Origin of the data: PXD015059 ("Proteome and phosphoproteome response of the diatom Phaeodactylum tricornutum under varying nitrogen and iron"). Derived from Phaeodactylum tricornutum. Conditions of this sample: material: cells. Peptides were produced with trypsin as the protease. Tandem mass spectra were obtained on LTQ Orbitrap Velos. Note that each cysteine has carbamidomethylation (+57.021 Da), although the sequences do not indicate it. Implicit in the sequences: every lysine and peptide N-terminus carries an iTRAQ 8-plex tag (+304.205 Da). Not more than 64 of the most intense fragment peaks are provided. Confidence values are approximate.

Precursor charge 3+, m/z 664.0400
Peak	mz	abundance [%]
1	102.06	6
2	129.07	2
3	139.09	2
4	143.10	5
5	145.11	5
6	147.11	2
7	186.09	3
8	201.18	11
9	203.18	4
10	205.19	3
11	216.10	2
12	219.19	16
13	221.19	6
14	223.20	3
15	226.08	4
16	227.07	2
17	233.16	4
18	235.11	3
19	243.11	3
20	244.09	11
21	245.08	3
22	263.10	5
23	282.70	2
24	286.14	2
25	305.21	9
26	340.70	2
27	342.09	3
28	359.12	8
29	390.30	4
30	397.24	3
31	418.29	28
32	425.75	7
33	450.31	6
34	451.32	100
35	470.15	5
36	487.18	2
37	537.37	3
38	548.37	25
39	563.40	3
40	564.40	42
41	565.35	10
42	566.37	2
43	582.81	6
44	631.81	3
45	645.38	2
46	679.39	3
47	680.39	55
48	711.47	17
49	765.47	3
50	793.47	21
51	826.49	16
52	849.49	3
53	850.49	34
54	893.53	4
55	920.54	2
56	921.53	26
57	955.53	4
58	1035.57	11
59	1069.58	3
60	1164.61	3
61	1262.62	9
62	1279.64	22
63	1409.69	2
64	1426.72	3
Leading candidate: LFDLGANEDFIK
Match probability: 0.99
Elemental formula: C78[13C]14H144N20[15N]2O26
Precursor error: -2.6 ppm
Share of listed intensity explained: 76%
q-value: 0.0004
Taxon: Phaeodactylum tricornutum
Precursor neutral mass: 1989.098 Da
Matched peaks: y1 (451.32); y2 (564.40); y2^2 (282.70); y3 (711.47); y4 (826.49); y5 (955.53); y6 (1069.58); b1 (418.29); b3 (680.39); b4 (793.47); b5 (850.49); b6 (921.53); b7 (1035.57); b8 (1164.61); b9 (1279.64); b10 (1426.72); b9-17 (1262.62); b10-17 (1409.69); a1 (390.30); a2 (537.37); a4 (765.47); a6 (893.53); int GA (129.07); int AN (186.09); int NE-28 (216.10); int NE-18 (226.08); int ED-18 (227.07); int FD-28 (235.11); int GAN (243.11); int NE (244.09); int ED (245.08); int FD (263.10); int DLG (286.14); int NED (359.12); E immonium (102.06); intact tag (305.21)